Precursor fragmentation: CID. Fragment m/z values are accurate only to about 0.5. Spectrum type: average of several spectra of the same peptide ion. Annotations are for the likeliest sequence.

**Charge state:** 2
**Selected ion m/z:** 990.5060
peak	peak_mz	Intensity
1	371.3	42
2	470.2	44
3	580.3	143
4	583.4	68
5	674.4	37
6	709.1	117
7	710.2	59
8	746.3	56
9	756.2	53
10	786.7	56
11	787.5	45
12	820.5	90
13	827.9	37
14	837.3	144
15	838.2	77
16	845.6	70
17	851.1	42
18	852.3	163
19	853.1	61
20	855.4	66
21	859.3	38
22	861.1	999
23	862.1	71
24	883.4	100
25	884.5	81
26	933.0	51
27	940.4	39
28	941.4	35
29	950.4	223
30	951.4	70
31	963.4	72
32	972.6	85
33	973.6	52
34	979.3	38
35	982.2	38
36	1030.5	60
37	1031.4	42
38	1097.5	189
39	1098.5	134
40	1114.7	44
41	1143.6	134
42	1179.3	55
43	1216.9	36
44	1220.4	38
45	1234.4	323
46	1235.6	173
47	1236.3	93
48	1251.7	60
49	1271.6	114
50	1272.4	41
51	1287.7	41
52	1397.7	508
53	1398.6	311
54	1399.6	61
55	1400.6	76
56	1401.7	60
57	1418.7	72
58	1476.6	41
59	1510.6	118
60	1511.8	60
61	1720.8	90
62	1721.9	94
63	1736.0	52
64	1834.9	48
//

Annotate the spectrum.
861.1: y14 2+, 1397.7: y11, 1234.4: y10, 1398.6: y11 isotope, 950.4: y8, 1097.5: y9, 1235.6: y10 isotope, 837.3: y7, 580.3: y5, 1098.5: y9 isotope, 1143.6: b9, 1510.6: y12, 709.1: y6, 1271.6: b10, 883.4: b7, 1721.9: y14 isotope, 1720.8: y14, 838.2: y7 isotope, 1400.6: b11, 951.4: y8 isotope, 855.4: a7, 1401.7: b11 isotope, 1030.5: b8, 710.2: y6 isotope, 746.3: b6, 470.2: b4, 1031.4: b8 isotope, 1272.4: b10 isotope

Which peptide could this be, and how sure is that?
VC[+57.0215]PLIYHFLQENGYVK, 0.99